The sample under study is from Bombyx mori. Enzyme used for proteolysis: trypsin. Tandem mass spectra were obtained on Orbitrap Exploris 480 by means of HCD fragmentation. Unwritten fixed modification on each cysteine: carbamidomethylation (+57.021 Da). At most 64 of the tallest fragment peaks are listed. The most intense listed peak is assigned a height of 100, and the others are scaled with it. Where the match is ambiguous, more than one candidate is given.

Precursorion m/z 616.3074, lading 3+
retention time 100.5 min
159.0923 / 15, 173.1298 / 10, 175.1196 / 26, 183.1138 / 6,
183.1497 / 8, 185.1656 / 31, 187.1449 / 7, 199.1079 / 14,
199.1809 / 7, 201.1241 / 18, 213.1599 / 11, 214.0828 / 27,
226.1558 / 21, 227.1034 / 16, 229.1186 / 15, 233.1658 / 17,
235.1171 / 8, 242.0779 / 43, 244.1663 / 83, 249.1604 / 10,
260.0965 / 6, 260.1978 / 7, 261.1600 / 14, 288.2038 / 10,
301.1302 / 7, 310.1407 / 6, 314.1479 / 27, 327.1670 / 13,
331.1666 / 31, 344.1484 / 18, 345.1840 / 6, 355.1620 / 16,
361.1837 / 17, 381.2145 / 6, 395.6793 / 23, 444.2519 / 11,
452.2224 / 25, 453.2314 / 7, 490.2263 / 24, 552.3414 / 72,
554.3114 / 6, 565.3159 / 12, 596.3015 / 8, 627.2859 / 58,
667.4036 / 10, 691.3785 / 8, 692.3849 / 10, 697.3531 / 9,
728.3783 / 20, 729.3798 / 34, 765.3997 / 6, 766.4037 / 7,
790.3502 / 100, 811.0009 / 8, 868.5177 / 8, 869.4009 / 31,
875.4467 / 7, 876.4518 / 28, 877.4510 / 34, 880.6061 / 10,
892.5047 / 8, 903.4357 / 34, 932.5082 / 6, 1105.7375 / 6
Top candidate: VLGPYTFSIGDTTNFSK
Probability correct: 90%
Mods: none; Chemical formula: C85H127N19O27; Monoisotopic mass: 1845.9149 Da; Matched intensity: 8%; Organism: Bombyx mori; Observed mass: 1845.900 Da; Residues the ladder does not order: V1-L2, G3-I9, G10-D11, T13-N14, F15-K17
Fragment annotation:
m/z 381.21: y3
m/z 596.30: y5
m/z 697.35: y6
m/z 869.40: y8
m/z 213.16: b2
m/z 185.17: a2